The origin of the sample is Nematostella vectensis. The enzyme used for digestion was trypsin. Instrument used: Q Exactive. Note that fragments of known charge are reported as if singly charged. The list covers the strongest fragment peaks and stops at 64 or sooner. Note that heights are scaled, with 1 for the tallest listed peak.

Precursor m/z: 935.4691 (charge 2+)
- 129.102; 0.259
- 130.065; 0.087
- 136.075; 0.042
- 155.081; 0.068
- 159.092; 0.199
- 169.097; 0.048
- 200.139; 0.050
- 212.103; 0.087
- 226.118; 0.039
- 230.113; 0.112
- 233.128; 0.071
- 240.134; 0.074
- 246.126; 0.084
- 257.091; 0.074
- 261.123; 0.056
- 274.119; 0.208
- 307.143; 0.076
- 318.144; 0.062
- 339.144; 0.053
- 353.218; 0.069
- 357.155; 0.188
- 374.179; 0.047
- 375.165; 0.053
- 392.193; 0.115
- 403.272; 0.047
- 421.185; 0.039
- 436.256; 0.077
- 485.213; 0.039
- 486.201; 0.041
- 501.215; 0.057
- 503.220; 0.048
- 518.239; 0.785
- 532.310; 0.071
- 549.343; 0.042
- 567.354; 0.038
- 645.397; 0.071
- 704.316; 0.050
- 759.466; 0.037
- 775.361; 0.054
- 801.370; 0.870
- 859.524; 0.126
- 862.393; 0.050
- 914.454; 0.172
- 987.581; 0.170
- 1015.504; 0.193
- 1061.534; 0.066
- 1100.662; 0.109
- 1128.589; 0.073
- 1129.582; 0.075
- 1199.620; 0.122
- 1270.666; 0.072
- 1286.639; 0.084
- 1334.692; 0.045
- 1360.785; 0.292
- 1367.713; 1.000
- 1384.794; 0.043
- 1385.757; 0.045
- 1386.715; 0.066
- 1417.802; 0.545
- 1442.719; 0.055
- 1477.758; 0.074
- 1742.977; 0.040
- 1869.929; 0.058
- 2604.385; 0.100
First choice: WSTQPAALTLPWPNC[+57.0215]K
Estimated confidence: very strong, 99%
Alternative assignments: none in contention
Precursor mass error: -0.4 ppm; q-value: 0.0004; Protein's organism: Nematostella vectensis; Observed mass: 1868.924 Da; Stretches of unproven order: W1-S2, C15-K16
Peak identities: {"1367.713": "y12", "801.370": "y6", "518.239": "y4", "129.102": "y1-H2O", "274.119": "b2", "159.092": "immonium W", "1015.504": "y8", "357.155": "b3-H2O", "914.454": "y7", "1199.620": "y10", "230.113": "int TQ", "212.103": "int PN", "246.126": "a2", "307.143": "y2", "1477.758": "y13-H2O", "240.134": "int PAA", "1128.589": "y9", "1270.666": "y11", "353.218": "int PAAL", "1869.929": "p", "501.215": "y4-NH3", "375.165": "b3", "704.316": "y5", "503.220": "b4", "169.097": "int PA", "1334.692": "b12-H2O", "486.201": "b4-NH3", "421.185": "y3", "485.213": "b4-H2O", "226.118": "int QP"}